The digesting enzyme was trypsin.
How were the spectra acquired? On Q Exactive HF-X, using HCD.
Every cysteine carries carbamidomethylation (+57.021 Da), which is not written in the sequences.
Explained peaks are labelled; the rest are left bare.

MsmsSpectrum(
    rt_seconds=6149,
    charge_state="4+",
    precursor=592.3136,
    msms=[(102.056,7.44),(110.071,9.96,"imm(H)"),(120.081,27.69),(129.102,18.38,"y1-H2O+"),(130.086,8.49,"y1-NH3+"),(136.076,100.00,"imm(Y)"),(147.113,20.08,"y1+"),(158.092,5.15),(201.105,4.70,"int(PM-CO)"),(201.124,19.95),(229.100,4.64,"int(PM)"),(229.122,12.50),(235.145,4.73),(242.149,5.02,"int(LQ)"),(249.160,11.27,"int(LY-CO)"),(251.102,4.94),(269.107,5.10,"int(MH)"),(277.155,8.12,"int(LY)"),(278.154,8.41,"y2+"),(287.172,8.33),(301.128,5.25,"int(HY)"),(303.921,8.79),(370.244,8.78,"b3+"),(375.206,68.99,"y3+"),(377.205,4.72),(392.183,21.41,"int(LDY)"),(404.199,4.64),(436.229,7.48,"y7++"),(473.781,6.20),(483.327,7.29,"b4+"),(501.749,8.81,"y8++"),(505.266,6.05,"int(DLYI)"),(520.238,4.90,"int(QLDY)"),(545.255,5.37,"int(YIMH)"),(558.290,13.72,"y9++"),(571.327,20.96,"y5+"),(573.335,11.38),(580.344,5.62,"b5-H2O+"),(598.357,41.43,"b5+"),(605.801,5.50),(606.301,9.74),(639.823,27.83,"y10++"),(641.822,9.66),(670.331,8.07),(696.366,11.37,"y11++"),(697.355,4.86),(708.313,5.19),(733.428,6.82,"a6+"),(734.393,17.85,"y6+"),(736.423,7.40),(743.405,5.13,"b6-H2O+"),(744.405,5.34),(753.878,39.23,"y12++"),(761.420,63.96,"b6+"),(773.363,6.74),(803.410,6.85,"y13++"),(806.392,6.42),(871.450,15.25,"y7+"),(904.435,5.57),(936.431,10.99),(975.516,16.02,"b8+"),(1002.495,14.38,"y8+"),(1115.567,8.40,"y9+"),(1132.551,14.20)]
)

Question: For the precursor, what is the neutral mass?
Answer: Using (m/z − 1.00728) × 4, the mass is 2365.225 Da.

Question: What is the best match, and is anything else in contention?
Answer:
1) KLQLDYVDLYIMHYPVPMK (0.99)

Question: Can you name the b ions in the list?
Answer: b3, b4, b5, b6 and b8.

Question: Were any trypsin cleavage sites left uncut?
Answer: The peptide has 1, after K1.

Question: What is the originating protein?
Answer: Aldo-keto reductase family 1 member C13 (Akr1c13, Q8VC28), residues 105 to 123.

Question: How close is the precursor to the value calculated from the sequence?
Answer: That is an error of +1.6 ppm, since the calculated m/z is 592.3126.